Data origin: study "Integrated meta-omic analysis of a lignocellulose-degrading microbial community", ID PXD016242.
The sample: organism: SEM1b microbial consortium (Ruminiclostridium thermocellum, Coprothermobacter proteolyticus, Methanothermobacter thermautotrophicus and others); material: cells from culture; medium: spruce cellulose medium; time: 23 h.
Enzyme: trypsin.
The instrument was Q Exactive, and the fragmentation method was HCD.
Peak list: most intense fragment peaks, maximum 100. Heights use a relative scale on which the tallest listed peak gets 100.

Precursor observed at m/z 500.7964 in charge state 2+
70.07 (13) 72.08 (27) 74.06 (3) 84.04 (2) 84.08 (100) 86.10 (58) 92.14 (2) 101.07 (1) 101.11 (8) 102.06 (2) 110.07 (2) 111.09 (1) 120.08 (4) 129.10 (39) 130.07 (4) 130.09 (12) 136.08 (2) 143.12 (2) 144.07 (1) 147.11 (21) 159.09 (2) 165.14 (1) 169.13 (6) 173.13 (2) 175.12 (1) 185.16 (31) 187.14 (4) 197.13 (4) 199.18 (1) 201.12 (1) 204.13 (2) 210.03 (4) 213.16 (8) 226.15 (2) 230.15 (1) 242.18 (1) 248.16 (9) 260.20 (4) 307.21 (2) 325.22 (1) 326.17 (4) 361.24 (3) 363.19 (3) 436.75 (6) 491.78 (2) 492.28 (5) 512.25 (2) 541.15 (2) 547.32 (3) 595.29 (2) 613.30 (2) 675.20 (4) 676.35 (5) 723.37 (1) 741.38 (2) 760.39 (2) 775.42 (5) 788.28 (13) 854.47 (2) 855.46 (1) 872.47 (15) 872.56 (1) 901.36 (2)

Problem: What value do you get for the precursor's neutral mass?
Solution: 999.578 Da, calculated as (m/z − 1.00728) × 2.

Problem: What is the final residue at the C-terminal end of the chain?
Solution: Lysine, written K.

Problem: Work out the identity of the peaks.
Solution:
mz,ion
147.11,y_1 +K
260.20,y_2 +L
361.24,y_3 +T
547.32,y_4 +W
436.75,y_7(2+) +PVE
226.15,b_2 +KP
325.22,b_3 +V
854.47,b_7
129.10,y_1-18
130.09,y_1-17
242.18,y_2-18
855.46,y_7-17
307.21,b_3-18
101.11,a_1
492.28,precursor-17(2+)
326.17,internal PVE
512.25,internal PVEW
613.30,internal PVEWT
70.07,immonium P
72.08,immonium V
74.06,immonium T
84.04,immonium E-18
84.08,immonium K-17
86.10,immonium L/I
102.06,immonium E
159.09,immonium W

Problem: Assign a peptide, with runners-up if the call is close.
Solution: KPVEWTLK
Confidence: secure

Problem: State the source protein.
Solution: Iron-sulfur cluster-binding protein (Cthe_1269, A3DEX2, Acetivibrio thermocellus), residues 318 to 325.

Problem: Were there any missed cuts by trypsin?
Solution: Missed cleavages: none.